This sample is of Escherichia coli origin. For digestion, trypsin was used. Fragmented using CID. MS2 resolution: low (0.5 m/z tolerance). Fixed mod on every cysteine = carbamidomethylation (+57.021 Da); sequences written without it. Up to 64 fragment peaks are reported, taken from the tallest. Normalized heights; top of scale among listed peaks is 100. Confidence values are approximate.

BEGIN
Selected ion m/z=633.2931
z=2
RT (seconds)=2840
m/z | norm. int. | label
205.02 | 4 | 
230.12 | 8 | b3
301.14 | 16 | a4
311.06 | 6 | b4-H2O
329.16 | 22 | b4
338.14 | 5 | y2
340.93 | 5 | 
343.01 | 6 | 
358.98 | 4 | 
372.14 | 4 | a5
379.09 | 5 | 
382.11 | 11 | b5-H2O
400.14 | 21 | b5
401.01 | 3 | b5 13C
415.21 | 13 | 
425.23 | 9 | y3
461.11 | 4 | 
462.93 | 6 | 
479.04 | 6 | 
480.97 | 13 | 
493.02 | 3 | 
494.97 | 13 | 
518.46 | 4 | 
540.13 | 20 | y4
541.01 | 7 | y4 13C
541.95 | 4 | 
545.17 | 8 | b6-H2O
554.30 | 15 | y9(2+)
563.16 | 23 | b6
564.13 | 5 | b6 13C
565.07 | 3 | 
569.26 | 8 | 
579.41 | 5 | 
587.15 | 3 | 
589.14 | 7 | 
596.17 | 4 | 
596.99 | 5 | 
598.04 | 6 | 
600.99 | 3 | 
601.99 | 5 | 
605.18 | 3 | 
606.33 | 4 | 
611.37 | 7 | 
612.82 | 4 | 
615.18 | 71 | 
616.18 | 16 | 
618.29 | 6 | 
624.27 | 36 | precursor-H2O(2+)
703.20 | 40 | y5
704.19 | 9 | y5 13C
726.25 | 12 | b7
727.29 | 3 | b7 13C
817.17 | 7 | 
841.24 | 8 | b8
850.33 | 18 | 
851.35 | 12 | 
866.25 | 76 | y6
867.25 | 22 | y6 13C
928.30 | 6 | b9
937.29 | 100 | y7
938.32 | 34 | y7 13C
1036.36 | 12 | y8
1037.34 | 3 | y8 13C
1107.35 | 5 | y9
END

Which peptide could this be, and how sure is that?
SAAVAYYDSYR
Assignment confidence: 0.99

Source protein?
6-phosphogluconate dehydrogenase, decarboxylating (gnd, P00350), residues 422 to 432.

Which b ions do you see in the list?
b3, b4, b5, b6, b7, b8 and b9.

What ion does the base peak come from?
m/z 937.29 is y7: the last 7 residues (AYYDSYR), charge 1+.

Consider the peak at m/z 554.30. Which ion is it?
Ion y9(2+) is the peak at m/z 554.30: the last 9 residues (AVAYYDSYR), charge 2+.